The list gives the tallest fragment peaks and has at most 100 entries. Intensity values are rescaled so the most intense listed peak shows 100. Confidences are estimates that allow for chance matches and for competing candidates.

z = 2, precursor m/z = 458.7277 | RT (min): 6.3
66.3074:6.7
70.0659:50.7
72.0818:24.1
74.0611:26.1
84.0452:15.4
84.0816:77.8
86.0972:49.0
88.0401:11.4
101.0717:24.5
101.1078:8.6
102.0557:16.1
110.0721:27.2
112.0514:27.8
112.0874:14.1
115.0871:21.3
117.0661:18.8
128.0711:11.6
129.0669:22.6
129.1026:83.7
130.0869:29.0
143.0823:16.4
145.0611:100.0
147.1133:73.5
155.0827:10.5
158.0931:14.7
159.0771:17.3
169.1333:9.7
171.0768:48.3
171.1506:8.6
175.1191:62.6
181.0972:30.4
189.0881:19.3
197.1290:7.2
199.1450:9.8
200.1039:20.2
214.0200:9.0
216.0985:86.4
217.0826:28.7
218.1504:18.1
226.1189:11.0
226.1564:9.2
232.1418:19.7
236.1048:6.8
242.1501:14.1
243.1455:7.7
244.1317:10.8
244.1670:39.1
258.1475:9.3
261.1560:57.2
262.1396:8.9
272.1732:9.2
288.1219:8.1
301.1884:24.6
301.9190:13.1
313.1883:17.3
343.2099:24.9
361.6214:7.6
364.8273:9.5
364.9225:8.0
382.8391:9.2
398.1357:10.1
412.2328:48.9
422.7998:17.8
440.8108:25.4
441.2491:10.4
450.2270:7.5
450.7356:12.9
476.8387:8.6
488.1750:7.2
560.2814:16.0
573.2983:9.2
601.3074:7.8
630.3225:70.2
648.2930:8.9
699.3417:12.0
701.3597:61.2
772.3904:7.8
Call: SGAAGNSAGPK [99%]
PTMs: none; Monoisotopic mass: 915.4410 Da; Mass error: -0.2 ppm; Matched intensity: 43%; Bonds covered: 7 of 10; Protein match: Protein NDRG1 (NDRG1, Q92597); Protein's organism: Homo sapiens; Precursor neutral mass: 915.441 Da; Specificity: one end was not made by the enzyme; Order taken from the database: S1-G2, N6-A8
Fragment annotation: 147.11 is y(1) | 244.17 is y(2) | 301.19 is y(3) | 573.30 is y(6) | 630.32 is y(7) | 701.36 is y(8) | 772.39 is y(9) | 145.06 is b(2) | 216.10 is b(3) | 129.10 is y(1)-18 | 130.09 is y(1)-17 | 226.16 is y(2)-18 | 441.25 is y(5)-18 | 117.07 is a(2) | 200.10 is internal GAA | 226.12 is internal AGP | 70.07 is imm P | 84.08 is imm K-17 | 101.11 is imm K

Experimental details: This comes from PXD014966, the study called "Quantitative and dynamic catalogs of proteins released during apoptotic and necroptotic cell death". Source species: Homo sapiens. Recorded for this sample: time: 1 h; method: label-free. Cleaved with trypsin. MS/MS fragmentation: HCD.